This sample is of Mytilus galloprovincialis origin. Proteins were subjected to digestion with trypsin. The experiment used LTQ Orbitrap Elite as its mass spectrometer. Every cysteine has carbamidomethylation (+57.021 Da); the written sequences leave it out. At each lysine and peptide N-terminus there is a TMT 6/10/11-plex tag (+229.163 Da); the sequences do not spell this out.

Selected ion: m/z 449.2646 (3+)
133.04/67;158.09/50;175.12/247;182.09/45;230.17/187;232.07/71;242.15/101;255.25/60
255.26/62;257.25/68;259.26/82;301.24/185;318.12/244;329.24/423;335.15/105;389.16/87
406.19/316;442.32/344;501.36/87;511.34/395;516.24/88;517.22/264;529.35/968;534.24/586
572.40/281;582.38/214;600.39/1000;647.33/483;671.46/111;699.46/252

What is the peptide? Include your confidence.
VISAVLQACR - confident, 99%

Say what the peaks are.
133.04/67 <C(cam) immonium>;158.09/50 <y1-NH3>;175.12/247 <y1>;182.09/45 <?>;230.17/187 <intact tag>;232.07/71 <AC internal>;242.15/101 <LQ internal>;255.25/60 <?>
255.26/62 <?>;257.25/68 <?>;259.26/82 <?>;301.24/185 <a1>;318.12/244 <y2-NH3>;329.24/423 <b1>;335.15/105 <y2>;389.16/87 <y3-NH3>
406.19/316 <y3>;442.32/344 <b2>;501.36/87 <a3>;511.34/395 <b3-H2O>;516.24/88 <y4-H2O>;517.22/264 <y4-NH3>;529.35/968 <b3>;534.24/586 <y4>
572.40/281 <a4>;582.38/214 <b4-H2O>;600.39/1000 <b4>;647.33/483 <y5>;671.46/111 <a5>;699.46/252 <b5>

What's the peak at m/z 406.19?
Peak m/z 406.19 -> y3: the last 3 residues (ACR), charge 1+.

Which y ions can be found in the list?
y1, y2, y3, y4 and y5.

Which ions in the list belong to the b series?
b1, b2, b3, b4 and b5.